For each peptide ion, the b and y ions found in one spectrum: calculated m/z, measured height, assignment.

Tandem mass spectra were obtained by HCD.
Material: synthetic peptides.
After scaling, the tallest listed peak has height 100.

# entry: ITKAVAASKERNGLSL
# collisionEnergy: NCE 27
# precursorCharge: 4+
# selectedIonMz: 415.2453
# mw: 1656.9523
	132.102/100 = y1
	215.139/19 = b2
	219.134/38 = y2
	328.211/4 = b7^2
	414.271/7 = b4
	415.570/29 = y12^3
	442.921/10 = b13^3
	480.616/19 = b14^3
	481.947/12 = y14^3
	500.295/43 = b10^2
	502.280/18 = y9^2
	509.626/56 = b15^3
	513.340/6 = b5
	515.630/61 = y15^3
	537.799/25 = y10^2
	573.317/27 = y11^2
	584.377/10 = b6
	622.852/11 = y12^2
	635.367/5 = b12^2
	658.370/59 = y13^2
	659.383/16 = y6
	663.878/21 = b13^2
	720.420/4 = b14^2

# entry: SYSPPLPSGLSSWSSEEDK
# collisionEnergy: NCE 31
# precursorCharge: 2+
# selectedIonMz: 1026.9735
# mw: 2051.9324
	147.113/4 = y1
	251.103/6 = b2
	262.140/9 = y2
	338.135/4 = b3
	391.182/4 = y3
	435.187/1 = b4
	520.225/3 = y4
	532.240/3 = b5
	607.257/6 = y5
	645.324/6 = b6
	694.289/10 = y6
	704.815/10 = y13^2
	761.357/2 = y14^2
	809.883/3 = y15^2
	858.410/100 = y16^2
	880.368/4 = y7
	901.926/2 = y17^2
	967.400/5 = y8
	1054.432/8 = y9
	1167.516/2 = y10
	1224.538/5 = y11
	1311.570/5 = y12
	1408.623/48 = y13
	1521.707/3 = y14
	1618.760/9 = y15
	1715.812/2 = y16

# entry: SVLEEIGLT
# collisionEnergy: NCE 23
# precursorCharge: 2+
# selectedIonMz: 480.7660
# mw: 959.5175
	120.066/5 = y1
	187.108/100 = b2
	300.192/16 = b3
	558.277/6 = b5
	661.340/5 = y6
	728.383/6 = b7
	774.424/40 = y7

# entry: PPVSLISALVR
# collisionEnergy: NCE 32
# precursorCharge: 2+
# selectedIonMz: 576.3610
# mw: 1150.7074
	175.119/32 = y1
	294.181/20 = b3
	527.835/56 = y10^2
	545.341/36 = y5
	658.425/45 = y6
	771.509/16 = y7
	858.541/100 = y8
	957.609/52 = y9
	1054.662/66 = y10

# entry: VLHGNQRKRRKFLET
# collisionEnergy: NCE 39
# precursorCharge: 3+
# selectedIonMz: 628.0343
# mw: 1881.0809
	120.066/30 = y1
	213.160/21 = b2
	350.219/45 = b3
	738.431/21 = y11^2
	766.942/69 = y12^2
	805.443/23 = b7
	835.471/100 = y13^2

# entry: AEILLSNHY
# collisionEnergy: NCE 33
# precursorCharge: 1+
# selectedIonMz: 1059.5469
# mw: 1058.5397
	201.087/57 = b2
	314.171/100 = b3
	319.140/96 = y2
	427.255/33 = b4
	433.183/29 = y3
	520.215/28 = y4
	540.339/27 = b5
	633.299/20 = y5

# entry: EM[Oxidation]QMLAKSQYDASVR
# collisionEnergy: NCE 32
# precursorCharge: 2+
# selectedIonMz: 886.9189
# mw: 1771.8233
	175.119/13 = y1
	274.187/5 = y2
	277.085/14 = b2
	361.219/7 = y3
	405.144/30 = b3
	432.257/52 = y4
	527.270/5 = y9^2
	536.184/18 = b4
	547.283/9 = y5
	562.788/2 = y10^2
	619.330/5 = y11^2
	649.268/9 = b5
	684.851/9 = y12^2
	710.347/13 = y6
	720.305/7 = b6
	748.880/16 = y13^2
	838.405/22 = y7
	925.437/100 = y8
	935.432/2 = b8
	1053.532/69 = y9
	1124.569/88 = y10
	1237.654/44 = y11
	1341.581/4 = b11
	1368.694/17 = y12
	1496.753/6 = y13

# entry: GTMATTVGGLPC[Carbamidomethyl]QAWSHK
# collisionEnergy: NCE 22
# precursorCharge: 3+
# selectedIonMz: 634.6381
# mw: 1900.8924
	147.113/2 = y1
	159.076/10 = b2
	290.117/11 = b3
	361.154/12 = b4
	462.202/7 = b5
	507.235/20 = y8^2
	592.287/7 = y10^2
	620.798/56 = y11^2
	628.320/27 = y5
	670.332/34 = y12^2
	720.856/53 = y13^2
	771.380/100 = y14^2
	806.899/68 = y15^2
	872.419/34 = y16^2
	1013.462/16 = y8

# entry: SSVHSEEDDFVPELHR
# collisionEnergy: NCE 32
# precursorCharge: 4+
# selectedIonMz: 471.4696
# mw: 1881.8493
	156.593/1 = y2^2
	175.071/6 = b2
	175.119/12 = y1
	206.103/1 = b4^2
	213.135/1 = y3^2
	312.178/6 = y2
	314.140/1 = b6^2
	326.182/57 = y5^2
	375.716/4 = y6^2
	378.662/2 = b7^2
	411.199/8 = b4
	425.262/21 = y3
	436.175/4 = b8^2
	449.251/2 = y7^2
	493.689/6 = b9^2
	498.231/4 = b5
	506.764/1 = y8^2
	554.305/19 = y4
	564.278/1 = y9^2
	567.223/1 = b10^2
	599.280/1 = y15^3
	627.273/6 = b6
	651.357/100 = y5
	750.426/3 = y6
	756.316/5 = b7
	871.343/4 = b8
	897.494/1 = y7
	986.370/24 = b9
	1133.438/3 = b10